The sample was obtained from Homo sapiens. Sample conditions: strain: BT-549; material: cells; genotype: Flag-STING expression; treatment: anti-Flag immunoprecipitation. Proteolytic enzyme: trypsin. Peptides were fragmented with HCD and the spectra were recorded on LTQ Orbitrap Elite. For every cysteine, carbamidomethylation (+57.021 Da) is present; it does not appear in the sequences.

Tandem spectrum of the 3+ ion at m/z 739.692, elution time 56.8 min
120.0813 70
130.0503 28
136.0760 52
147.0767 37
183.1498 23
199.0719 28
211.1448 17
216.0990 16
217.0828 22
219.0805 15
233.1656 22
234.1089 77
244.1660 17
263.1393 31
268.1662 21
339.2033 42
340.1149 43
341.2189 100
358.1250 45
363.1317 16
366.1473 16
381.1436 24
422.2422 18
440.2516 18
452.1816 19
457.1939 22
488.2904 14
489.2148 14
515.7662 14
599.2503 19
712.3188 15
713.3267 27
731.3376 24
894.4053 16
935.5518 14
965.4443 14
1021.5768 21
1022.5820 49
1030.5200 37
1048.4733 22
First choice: AGTCVLEYATPLQTLFAM[+15.9949]SQ
Assignment confidence: 0.90
Other contenders: none found
Intensity explained: 55%
Backbone bonds with an ion: 9 of 19
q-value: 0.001
From protein: Stimulator of interferon genes protein (STING1, Q86WV6)
Protein positions: 254-273
Fragment annotation:
- 234.11: y2
- 120.08: immonium F
- 136.08: immonium Y
- 339.20: PLQ internal
- 147.08: y1
- 130.05: y1-NH3
- 713.33: b7-H2O
- 381.14: y3
- 731.34: b7
- 183.15: PL-CO internal
- 217.08: y2-NH3
- 1048.47: b10-H2O
- 452.18: y4
- 599.25: y5
- 440.25: TPLQ internal
- 211.14: PL internal
- 366.15: FAM[+15.9949] internal
- 363.13: y3-H2O
- 894.41: b8
- 216.10: y2-H2O
- 219.08: AM[+15.9949] internal
- 965.44: b9
- 489.21: b5